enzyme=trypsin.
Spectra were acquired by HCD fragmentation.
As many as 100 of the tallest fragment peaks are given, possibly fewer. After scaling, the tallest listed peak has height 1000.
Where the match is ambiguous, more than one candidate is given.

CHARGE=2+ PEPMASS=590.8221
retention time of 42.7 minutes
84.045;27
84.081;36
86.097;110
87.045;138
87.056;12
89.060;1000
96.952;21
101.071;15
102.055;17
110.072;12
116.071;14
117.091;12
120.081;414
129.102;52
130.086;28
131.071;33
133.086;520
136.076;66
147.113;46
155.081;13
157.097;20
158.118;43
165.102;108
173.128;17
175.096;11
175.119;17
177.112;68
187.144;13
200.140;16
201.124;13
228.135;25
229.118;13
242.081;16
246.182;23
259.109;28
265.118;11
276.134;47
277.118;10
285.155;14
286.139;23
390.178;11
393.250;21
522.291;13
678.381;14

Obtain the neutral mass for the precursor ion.
The neutral mass is 1179.630 Da, from (m/z − 1.00728) × 2.

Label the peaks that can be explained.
[(84.045, "imm E-18"), (84.081, "imm K-17"), (86.097, "imm L/I"), (87.056, "imm N"), (101.071, "imm Q"), (102.055, "imm E"), (120.081, "imm F"), (129.102, "y1-18"), (130.086, "y1-17"), (147.113, "y1"), (246.182, "y2"), (259.109, "b2-17"), (276.134, "b2"), (285.155, "NLG internal"), (286.139, "GVE internal"), (390.178, "b3"), (393.250, "y3"), (522.291, "y4"), (678.381, "y6")]

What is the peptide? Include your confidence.
FQNLGVEFVK
Estimated confidence: 99%
Next best: none found

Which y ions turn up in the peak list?
y1, y2, y3, y4 and y6.

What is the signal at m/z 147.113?
The peak at m/z 147.113 comes from y1, that is, the last residue (K), charge 1+.

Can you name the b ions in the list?
b2 and b3.

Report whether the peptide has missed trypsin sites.
No, none.